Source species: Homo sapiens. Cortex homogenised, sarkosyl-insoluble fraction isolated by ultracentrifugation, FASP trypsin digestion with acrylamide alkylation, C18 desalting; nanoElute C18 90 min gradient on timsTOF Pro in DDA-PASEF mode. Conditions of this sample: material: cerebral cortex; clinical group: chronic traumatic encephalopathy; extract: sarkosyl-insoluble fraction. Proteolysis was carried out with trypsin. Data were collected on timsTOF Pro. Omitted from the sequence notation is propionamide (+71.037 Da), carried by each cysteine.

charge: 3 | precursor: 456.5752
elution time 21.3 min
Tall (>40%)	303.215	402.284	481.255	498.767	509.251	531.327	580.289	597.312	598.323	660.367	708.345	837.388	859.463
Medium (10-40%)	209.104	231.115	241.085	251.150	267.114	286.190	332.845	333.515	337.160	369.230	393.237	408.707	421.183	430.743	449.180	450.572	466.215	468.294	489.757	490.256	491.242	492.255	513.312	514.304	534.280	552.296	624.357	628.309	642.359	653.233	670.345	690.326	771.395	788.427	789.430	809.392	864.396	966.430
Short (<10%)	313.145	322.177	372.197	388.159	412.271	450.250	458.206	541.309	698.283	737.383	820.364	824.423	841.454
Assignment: (pyro)-EFLHAQEEVKR (fair, 75%)
Ion assignments: 303.215 y2 +KR | 402.284 y3 +V | 531.327 y4 +E | 660.367 y5 +E | 788.427 y6 +Q | 859.463 y7 +A | 498.767 y8^2+ +H | 332.845 y8^3+ | 372.197 b3 +(pyro)-EFL | 509.251 b4 +H | 580.289 b5 +A | 708.345 b6 +Q | 837.388 b7 +E | 966.430 b8 +E | 286.190 y2-NH3 | 513.312 y4-H2O | 514.304 y4-NH3 | 642.359 y5-H2O | 322.177 y5-NH3^2+ | 771.395 y6-NH3 | 841.454 y7-H2O | 489.757 y8-H2O^2+ | 490.256 y8-NH3^2+ | 491.242 b4-H2O | 820.364 b7-NH3 | 231.115 a2 | 481.255 a4 | 552.296 a5 | 809.392 a7 | 450.572 p-H2O^3+ | 209.104 internal HA | 251.150 internal LH | 337.160 internal HAQ | 450.250 internal LHAQ